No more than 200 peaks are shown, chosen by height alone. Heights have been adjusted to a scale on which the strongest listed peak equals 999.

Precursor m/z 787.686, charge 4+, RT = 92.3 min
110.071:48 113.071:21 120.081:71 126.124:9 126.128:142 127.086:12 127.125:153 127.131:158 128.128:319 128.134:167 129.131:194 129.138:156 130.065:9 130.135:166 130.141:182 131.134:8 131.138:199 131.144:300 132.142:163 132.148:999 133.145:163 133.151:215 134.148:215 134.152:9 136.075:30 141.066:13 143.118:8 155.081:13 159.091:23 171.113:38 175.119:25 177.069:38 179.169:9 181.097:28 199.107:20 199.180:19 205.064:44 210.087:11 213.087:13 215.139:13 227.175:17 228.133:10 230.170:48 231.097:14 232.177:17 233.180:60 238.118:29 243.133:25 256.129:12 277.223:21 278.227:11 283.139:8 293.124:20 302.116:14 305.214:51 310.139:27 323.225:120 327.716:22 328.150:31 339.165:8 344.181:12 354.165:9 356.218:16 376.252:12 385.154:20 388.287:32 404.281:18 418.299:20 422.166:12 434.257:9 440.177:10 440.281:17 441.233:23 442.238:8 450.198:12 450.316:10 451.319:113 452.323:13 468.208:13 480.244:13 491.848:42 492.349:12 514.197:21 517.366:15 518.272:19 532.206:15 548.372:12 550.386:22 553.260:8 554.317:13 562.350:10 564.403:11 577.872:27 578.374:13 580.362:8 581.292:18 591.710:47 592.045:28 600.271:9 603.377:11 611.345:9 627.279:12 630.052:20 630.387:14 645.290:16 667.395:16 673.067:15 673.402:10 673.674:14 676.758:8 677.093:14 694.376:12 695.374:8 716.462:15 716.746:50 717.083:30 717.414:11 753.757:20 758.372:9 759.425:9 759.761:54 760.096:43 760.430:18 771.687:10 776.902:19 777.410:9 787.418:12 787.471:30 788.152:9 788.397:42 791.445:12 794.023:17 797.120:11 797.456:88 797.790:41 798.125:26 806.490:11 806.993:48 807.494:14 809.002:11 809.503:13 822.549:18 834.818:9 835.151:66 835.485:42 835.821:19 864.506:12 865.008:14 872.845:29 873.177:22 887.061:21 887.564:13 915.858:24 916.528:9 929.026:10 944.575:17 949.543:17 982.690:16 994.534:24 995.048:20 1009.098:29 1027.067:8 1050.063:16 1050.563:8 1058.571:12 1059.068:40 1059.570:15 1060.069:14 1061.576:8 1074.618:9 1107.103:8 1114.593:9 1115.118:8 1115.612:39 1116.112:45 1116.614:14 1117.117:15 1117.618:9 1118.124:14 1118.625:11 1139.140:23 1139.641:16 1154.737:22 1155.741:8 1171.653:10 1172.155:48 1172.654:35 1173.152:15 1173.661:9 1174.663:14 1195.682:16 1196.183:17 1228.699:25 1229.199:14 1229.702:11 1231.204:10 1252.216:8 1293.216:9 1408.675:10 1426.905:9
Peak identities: y(1) = 451.319 | y(2) = 550.386 | y(3) = 982.690 | y(3)^2 = 491.848 | y(5) = 1154.737 | y(5)^2 = 577.872 | y(6)^2 = 794.023 | y(7)^2 = 887.061 | y(7)^3 = 591.710 | y(8)^2 = 944.575 | y(8)^3 = 630.052 | y(9)^2 = 1009.098 | y(9)^3 = 673.067 | y(10)^2 = 1074.618 | y(10)^3 = 716.746 | y(11)^2 = 1139.140 | y(11)^3 = 759.761 | y(12)^2 = 1195.682 | y(12)^3 = 797.456 | y(13)^2 = 1252.216 | y(13)^3 = 835.151 | y(14)^3 = 872.845 | y(15)^3 = 915.858 | y(16)^3 = 949.543 | b(2) = 205.064 | b(3) = 302.116 | b(5) = 532.206 | b(6) = 645.290 | b(7) = 758.372 | b(2)-64 = 141.066 | b(3)-64 = 238.118 | b(4)-64 = 339.165 | b(4)-18 = 385.154 | b(5)-64 = 468.208 | b(5)-18 = 514.197 | b(6)-64 = 581.292 | b(6)-18 = 627.279 | b(7)-64 = 694.376 | a(2) = 177.069 | parent-64^4 = 771.687 | internal-GPT = 256.129 | internal-PTE-18 = 310.139 | internal-PTE = 328.150 | internal-TEL = 344.181 | internal-ELL = 356.218 | internal-PTEL = 441.233 | internal-PTELL = 554.317 | immonium W = 159.091 | tag ion = 305.214 | reporter ion = 126.124 | reporter ion = 126.128 | reporter ion = 127.125 | reporter ion = 127.131 | reporter ion = 128.128 | reporter ion = 128.134 | reporter ion = 129.131 | reporter ion = 129.138 | reporter ion = 130.135 | reporter ion = 130.141 | reporter ion = 131.134 | reporter ion = 131.138 | reporter ion = 131.144 | reporter ion = 132.142 | reporter ion = 132.148 | reporter ion = 133.145 | reporter ion = 133.151 | reporter ion = 134.148 | reporter ion = 134.152 | internal-PTEL+i = 442.238 | y(1)+i = 452.323 | y(3)^2+i = 492.349 | y(5)^2+i = 578.374 | y(7)^3+i = 592.045 | y(8)^3+i = 630.387 | y(9)^3+i = 673.402 | b(7)-64+i = 695.374 | y(10)^3+i = 717.083 | y(10)^3+2i = 717.414 | y(11)^3+i = 760.096 | y(11)^3+2i = 760.430 | y(12)^3+i = 797.790 | y(12)^3+2i = 798.125 | y(13)^3+i = 835.485 | y(13)^3+2i = 835.821 | y(14)^3+i = 873.177 | y(7)^2+i = 887.564 | y(11)^2+i = 1139.641 | y(5)+i = 1155.741 | y(12)^2+i = 1196.183
Suggested sequence: M(ox)GPTELLIEMEDWK(tmtpro)GDK(tmtpro)VK(tmtpro) (strong, 95%)
Modifications: oxidation on M1, a TMTpro tag on K14, a TMTpro tag on K17 and a TMTpro tag on K19
Elemental formula: C122[13C]21H234N26[15N]6O41S2
Observed mass: 3146.715 Da
Order taken from the database: M1-G2, G15-D16

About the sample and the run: The sample is from Homo sapiens. Peptides were generated by digestion with trypsin. Acquisition: HCD on Orbitrap Exploris 480.